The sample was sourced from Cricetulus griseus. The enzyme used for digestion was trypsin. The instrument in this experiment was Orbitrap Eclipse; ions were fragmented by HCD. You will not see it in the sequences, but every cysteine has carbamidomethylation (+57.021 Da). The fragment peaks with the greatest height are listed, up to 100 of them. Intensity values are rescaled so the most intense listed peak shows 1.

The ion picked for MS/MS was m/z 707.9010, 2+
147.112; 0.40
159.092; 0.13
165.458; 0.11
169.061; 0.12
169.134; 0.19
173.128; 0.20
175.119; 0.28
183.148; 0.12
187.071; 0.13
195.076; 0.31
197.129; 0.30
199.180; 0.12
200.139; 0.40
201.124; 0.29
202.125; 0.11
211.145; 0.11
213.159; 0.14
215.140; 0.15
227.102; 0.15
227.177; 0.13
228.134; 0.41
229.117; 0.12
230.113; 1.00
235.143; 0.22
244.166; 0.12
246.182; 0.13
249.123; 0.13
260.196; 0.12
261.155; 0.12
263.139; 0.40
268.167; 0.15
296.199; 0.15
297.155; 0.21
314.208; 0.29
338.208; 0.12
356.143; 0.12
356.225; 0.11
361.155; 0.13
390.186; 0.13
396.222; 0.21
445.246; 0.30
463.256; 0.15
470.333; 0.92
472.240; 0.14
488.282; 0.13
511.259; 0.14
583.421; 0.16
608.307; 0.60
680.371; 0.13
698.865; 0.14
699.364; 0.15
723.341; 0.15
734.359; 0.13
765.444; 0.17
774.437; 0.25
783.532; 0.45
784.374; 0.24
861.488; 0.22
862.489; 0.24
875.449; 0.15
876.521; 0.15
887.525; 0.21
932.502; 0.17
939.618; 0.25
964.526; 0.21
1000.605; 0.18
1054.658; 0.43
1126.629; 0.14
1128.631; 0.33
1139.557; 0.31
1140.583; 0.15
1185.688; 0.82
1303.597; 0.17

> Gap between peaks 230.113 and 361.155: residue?
Gap of 131.042 observed, consistent with residue mass 131.040 for methionine (M).

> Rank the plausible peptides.
TQMDGVSLLPILK
ID confidence: 99%

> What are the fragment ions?
147.112 y1; 260.196 y2; 470.333 y4; 583.421 y5; 783.532 y7; 939.618 y9; 1185.688 y11; 230.113 b2; 361.155 b3; 296.199 int(SLL-H2O); 314.208 int(SLL)

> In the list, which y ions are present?
y1, y2, y4, y5, y7, y9 and y11.